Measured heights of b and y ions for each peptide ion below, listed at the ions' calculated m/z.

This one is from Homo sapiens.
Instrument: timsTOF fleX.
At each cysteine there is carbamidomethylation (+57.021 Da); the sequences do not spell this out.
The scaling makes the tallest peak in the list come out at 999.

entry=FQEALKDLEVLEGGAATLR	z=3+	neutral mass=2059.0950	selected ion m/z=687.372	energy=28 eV
266.166,348 (y5++)
276.134,416 (b2)
288.203,177 (y2)
389.251,119 (y3)
405.177,276 (b3)
444.251,249 (y9++)
460.288,188 (y4)
473.256,211 (b8++)
476.214,150 (b4)
531.325,249 (y5)
537.777,211 (b9++)
587.311,382 (b10++)
588.346,737 (y6)
589.298,327 (b5)
643.853,262 (b11++)
645.368,948 (y7)
708.374,385 (b12++)
717.393,201 (b6)
736.409,327 (y14++)
736.885,365 (b13++)
765.396,262 (b14++)
774.410,999 (y8)
800.914,109 (b15++)
828.470,119 (y16++)
886.957,160 (b17++)
887.495,211 (y9)
892.991,252 (y17++)
945.504,208 (b8)
986.563,242 (y10)
1074.547,228 (b9)
1173.615,198 (b10)
1286.699,123 (b11)
1472.763,31 (b13)

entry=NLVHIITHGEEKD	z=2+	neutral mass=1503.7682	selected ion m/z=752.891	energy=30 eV
520.225,880 (y4)
577.246,999 (y5)
714.305,711 (y6)
815.353,745 (y7)
928.536,322 (b8)
1041.521,898 (y9)
1178.580,372 (y10)

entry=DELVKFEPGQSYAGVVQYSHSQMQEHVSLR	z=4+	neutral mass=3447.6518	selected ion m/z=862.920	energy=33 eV
358.161,672 (b3)
434.735,784 (y7++)
457.229,620 (b4)
500.256,620 (y8++)
572.288,749 (b10++)
615.804,947 (b11++)
719.846,594 (y12++)
732.854,749 (b13++)
740.405,500 (y6)
761.365,999 (b14++)
801.378,525 (y13++)
810.899,784 (b15++)
861.435,594 (b7)
865.407,672 (y14++)
914.942,646 (y15++)
964.476,740 (y16++)
992.987,715 (y17++)
999.504,672 (y8)
1015.509,422 (b9)
1028.505,663 (y18++)
1230.600,439 (b11)
1291.105,612 (b23++)

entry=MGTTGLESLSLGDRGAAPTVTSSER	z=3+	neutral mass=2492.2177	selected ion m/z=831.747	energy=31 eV
478.226,740 (y4)
561.270,913 (b6)
579.273,888 (y5)
616.323,839 (y12++)
690.313,345 (b7)
702.347,987 (y14++)
779.389,555 (y7)
809.399,752 (b17++)
857.925,789 (b18++)
858.947,863 (y17++)
957.983,925 (b20++)
1008.507,999 (b21++)
1018.516,111 (y10)